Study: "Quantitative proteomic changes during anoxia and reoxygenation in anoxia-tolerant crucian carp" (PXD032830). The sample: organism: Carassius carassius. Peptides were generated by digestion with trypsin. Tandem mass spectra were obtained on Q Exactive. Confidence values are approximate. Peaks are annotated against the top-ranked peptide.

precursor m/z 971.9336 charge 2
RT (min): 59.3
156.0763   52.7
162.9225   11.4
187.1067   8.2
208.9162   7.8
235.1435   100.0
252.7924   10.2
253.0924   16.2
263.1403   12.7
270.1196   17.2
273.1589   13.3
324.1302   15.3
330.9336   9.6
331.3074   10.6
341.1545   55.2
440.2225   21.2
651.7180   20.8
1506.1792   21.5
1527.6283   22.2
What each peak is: y1 156.0763; y2 270.1196; y3 341.1545; y4 440.2225; b2 263.1403; y2-NH3 253.0924; y3-NH3 324.1302; a2 235.1435; int. VS 187.1067
Plausible peptides:
1. YVSSGMDGSAGQSLYVANH (strong, 90%)
Modifications: none
Elemental formula: C82H123N23O30S
Calculated mass: 1941.8527 Da
Precursor mass error: -0.0 ppm
Intensity explained: 70%
Peptide ends: one end was not made by the enzyme
Residues the ladder does not order: Y1-V2, S3-Y15